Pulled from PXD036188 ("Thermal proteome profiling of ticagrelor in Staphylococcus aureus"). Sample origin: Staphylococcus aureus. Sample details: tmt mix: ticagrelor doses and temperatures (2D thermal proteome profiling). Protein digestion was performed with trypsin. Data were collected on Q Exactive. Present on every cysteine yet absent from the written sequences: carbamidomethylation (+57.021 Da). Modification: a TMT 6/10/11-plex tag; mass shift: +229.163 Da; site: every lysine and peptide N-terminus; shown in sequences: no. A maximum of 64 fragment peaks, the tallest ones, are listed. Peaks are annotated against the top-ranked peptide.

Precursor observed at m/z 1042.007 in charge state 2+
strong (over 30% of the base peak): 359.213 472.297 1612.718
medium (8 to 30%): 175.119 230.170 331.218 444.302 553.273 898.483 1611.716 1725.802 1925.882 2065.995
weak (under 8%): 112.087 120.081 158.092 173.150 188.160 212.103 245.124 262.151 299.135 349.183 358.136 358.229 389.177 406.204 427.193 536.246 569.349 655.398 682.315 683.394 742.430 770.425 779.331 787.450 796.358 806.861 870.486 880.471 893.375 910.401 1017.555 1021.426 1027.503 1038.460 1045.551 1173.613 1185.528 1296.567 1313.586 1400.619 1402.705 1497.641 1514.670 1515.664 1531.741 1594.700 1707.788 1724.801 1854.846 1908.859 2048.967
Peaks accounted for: imm R-NH3 = 112.087, imm F = 120.081, y1-NH3+ = 158.092, y1+ = 175.119, internal-PN = 212.103, tag ion = 230.170, y2-NH3+ = 245.124, y2+ = 262.151, internal-PNS = 299.135, a1+ = 331.218, y3+ = 349.183, internal-NNE = 358.136, b1+ = 359.213, y4-NH3+ = 389.177, y4+ = 406.204, internal-PNSQ = 427.193, a2+ = 444.302, b2+ = 472.297, y5-NH3+ = 536.246, y5+ = 553.273, b3+ = 569.349, a4+ = 655.398, y6+ = 682.315, b4+ = 683.394, a5+ = 742.430, b5+ = 770.425, y7-NH3+ = 779.331, y7+ = 796.358, a6+ = 870.486, b6-H2O+ = 880.471, y8-NH3+ = 893.375, b6+ = 898.483, y8+ = 910.401, a7+ = 1017.555, y9-NH3+ = 1021.426, y9+ = 1038.460, b7+ = 1045.551, b8+ = 1173.613, y10+ = 1185.528, y11-NH3+ = 1296.567, y11+ = 1313.586, y12+ = 1400.619, y13-NH3+ = 1497.641, y13+ = 1514.670, y14-NH3+ = 1594.700, y14+ = 1611.716, y15+ = 1724.801
Peptide candidates:
- ELPNSQFQNNEFGSSR (99%)
Modifications: only the fixed ones
Formula: C86[13C]4H136N25[15N]O31
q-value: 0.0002